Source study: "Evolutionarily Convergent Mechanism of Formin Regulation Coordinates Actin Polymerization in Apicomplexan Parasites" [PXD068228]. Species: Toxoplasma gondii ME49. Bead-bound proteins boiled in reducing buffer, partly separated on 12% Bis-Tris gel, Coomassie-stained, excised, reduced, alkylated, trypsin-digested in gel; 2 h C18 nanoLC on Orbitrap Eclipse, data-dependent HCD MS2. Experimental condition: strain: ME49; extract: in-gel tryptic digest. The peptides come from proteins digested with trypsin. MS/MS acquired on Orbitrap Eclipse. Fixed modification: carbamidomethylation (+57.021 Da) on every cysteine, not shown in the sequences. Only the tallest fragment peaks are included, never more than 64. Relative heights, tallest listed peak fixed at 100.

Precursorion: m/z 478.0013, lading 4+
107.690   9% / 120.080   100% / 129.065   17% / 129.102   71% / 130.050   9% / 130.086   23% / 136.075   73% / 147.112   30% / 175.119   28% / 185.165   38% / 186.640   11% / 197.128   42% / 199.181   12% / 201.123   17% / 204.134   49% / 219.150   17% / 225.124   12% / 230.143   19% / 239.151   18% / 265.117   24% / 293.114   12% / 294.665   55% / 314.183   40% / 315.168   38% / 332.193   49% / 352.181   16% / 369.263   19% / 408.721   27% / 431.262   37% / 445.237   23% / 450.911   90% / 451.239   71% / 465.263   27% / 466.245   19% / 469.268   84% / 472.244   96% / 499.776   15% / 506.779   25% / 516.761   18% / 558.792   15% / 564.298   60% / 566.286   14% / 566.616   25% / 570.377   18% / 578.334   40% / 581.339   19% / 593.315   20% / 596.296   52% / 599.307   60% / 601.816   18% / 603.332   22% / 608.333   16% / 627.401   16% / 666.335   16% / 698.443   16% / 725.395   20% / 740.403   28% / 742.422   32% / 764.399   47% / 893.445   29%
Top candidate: LVRPDGSKYEGEFVQGK (prob. 0.99)
Modified residues: none
Molecular formula: C85H133N23O27
Calculated mass: 1907.9741 Da
Error: +1.0 ppm
Bond coverage: 13 of 16
Protein's organism: Toxoplasma gondii
Ions assigned: [(120.080, "imm. F"), (136.075, "imm. Y"), (129.102, "y1-H2O"), (564.298, "b10-H2O^2"), (599.307, "y16^3"), (332.193, "y3"), (204.134, "y2"), (764.399, "y7"), (578.334, "y5"), (314.183, "y3-H2O"), (315.168, "y3-NH3"), (185.165, "a2"), (431.262, "y4"), (147.112, "y1"), (893.445, "y8"), (566.616, "y15^3+i"), (265.117, "internal-YE-CO"), (130.086, "y1-NH3"), (725.395, "b7"), (369.263, "b3"), (581.339, "b5"), (601.816, "b11^2"), (666.335, "b12^2"), (499.776, "b9-H2O^2"), (566.286, "y15^3"), (293.114, "internal-YE")]